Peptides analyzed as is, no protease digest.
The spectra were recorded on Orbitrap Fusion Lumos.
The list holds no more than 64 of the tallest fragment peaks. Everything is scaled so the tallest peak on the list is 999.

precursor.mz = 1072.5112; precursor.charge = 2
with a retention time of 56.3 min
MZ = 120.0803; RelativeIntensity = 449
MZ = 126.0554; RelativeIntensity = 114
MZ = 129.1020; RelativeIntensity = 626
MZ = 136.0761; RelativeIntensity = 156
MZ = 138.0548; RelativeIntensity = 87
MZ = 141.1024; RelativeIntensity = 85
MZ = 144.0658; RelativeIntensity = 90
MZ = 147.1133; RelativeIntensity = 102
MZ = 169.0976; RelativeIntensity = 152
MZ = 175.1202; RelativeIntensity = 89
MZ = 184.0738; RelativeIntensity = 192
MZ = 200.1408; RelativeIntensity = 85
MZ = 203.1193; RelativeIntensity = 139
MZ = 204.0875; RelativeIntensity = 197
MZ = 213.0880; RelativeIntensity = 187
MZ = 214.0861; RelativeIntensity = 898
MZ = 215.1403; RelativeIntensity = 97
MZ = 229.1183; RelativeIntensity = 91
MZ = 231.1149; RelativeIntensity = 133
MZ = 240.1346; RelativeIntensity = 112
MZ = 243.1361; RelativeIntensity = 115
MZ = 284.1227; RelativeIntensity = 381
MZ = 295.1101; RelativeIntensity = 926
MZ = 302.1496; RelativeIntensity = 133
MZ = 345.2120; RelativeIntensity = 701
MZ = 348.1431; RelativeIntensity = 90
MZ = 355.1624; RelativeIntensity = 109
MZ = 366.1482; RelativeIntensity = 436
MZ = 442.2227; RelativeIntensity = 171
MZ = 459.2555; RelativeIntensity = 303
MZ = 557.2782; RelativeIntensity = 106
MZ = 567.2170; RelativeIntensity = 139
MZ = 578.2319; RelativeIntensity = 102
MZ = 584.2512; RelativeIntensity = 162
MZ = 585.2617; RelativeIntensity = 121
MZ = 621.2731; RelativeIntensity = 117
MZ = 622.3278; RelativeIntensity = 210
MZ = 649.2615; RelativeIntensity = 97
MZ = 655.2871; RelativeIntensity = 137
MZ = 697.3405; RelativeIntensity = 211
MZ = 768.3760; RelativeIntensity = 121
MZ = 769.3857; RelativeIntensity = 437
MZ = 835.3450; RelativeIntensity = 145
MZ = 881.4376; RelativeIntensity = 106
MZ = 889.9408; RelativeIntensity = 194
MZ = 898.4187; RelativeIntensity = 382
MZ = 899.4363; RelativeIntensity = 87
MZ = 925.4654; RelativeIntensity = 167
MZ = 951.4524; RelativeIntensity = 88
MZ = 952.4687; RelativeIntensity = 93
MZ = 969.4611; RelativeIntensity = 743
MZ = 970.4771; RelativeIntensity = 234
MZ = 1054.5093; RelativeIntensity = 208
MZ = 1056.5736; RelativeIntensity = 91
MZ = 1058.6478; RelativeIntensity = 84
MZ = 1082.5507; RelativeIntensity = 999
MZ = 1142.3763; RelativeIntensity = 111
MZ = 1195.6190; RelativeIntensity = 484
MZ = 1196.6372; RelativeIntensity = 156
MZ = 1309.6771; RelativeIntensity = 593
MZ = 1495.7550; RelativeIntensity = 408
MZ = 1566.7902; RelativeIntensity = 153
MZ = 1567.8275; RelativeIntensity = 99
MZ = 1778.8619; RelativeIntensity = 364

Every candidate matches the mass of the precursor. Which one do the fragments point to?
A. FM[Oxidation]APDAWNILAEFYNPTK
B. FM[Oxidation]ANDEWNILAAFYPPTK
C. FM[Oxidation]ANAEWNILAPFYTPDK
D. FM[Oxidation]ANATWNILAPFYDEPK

A
Matched b and y ions stand at 20 for A, 7 for B, 6 for C and 6 for D.

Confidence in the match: 0.99
Labelled peaks:
y9+ 1082.5507
b2+ 295.1101
y8+ 969.4611
y3+ 345.2120
y1-H2O+ 129.1020
y11+ 1309.6771
y10+ 1195.6190
immonium F 120.0803
y6+ 769.3857
b3+ 366.1482
y12+ 1495.7550
y7+ 898.4187
APD internal 284.1227
y15+ 1778.8619
y4+ 459.2555
y5+ 622.3278
y15++ 889.9408
PD internal 213.0880
y4-NH3+ 442.2227
y16++ 925.4654
immonium Y 136.0761
y13+ 1566.7902
AP internal 169.0976
b7+ 835.3450
b3-CH4SO+ 302.1496
b6-CH4SO+ 585.2617
a6+ 621.2731
APDA internal 355.1624
y15-NH3++ 881.4376
y1+ 147.1133
b5+ 578.2319
b6+ 649.2615
b3-H2O+ 348.1431
y8-H2O+ 951.4524
AP-CO internal 141.1024